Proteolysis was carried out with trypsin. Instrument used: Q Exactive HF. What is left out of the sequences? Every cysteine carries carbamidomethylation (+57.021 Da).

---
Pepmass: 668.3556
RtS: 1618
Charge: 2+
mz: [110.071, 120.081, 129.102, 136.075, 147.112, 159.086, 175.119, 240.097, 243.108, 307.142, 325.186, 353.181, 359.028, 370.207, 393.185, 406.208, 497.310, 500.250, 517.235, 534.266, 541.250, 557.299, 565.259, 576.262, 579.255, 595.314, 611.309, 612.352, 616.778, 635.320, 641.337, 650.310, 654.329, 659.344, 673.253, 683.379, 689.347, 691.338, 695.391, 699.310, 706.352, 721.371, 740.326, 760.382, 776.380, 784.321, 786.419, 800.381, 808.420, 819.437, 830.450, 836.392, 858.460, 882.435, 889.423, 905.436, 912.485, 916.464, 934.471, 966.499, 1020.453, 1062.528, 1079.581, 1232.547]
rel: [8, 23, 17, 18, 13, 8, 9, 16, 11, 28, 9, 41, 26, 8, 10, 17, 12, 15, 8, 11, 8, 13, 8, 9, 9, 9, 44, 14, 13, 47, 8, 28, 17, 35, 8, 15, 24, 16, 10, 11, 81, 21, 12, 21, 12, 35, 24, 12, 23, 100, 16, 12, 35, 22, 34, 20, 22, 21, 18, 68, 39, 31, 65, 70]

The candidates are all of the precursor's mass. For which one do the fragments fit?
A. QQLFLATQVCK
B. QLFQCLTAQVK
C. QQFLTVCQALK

Option A.

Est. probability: 99%
Explained peaks:
147.112	y1
307.142	y2
406.208	y3
534.266	y4
635.320	y5
706.352	y6
819.437	y7
966.499	y8
1079.581	y9
370.207	b3
129.102	y1-H2O
517.235	y4-NH3
595.314	y10-H2O++
240.097	b2-NH3
353.181	b3-NH3
500.250	b4-NH3
612.352	b5-H2O
683.379	b6-H2O
912.485	b8-H2O
659.344	parent-H2O++
120.081	imm. F